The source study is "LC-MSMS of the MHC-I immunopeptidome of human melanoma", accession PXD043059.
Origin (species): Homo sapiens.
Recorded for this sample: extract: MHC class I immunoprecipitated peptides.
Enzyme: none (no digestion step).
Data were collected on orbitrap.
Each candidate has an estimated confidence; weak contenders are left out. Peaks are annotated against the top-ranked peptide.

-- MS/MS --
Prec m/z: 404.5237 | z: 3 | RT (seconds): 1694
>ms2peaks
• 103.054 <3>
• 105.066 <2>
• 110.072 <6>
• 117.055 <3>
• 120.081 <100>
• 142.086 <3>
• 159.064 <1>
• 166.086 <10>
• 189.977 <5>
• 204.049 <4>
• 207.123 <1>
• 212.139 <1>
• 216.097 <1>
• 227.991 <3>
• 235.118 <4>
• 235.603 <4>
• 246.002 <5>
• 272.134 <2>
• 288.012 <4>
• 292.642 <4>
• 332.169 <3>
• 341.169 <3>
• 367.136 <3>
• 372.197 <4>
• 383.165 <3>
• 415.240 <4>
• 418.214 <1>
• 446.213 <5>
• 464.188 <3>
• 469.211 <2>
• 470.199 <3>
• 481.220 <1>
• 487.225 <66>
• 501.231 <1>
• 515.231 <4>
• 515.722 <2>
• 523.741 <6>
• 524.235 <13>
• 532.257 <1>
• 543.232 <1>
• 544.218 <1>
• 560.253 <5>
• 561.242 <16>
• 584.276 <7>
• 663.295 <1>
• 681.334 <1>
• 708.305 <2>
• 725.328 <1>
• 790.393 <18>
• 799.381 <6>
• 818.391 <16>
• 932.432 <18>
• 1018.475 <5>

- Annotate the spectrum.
  imm(F): 120.081
b4: 487.225
b8: 932.432
a7: 790.393
b7: 818.391
y1: 166.086
b5: 584.276
b9^2: 523.741
imm(H): 110.072
PPHN internal: 446.213
PPHNN internal: 560.253
b9-17^2: 515.231
b4-17^2: 235.603
b5^2: 292.642
PH internal: 235.118
b3: 372.197
b6^2: 341.169
PPH internal: 332.169
b4-17: 470.199
RD internal: 272.134
y6-17: 708.305
b4-18: 469.211
b2: 216.097
b6: 681.334
y6: 725.328
PH-28 internal: 207.123

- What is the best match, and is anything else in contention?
  SQRDPPHNNF
Estimated probability: 0.99

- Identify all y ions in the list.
  y1 and y6.

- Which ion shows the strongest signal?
  The ion imm(F) accounts for m/z 120.081: the immonium ion of phenylalanine.

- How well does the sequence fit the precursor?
  Taking 404.5233 as the calculated m/z, the error equals +1.1 ppm.

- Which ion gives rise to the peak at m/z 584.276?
  The ion b5 accounts for m/z 584.276: the first 5 residues (SQRDP), charge 1+.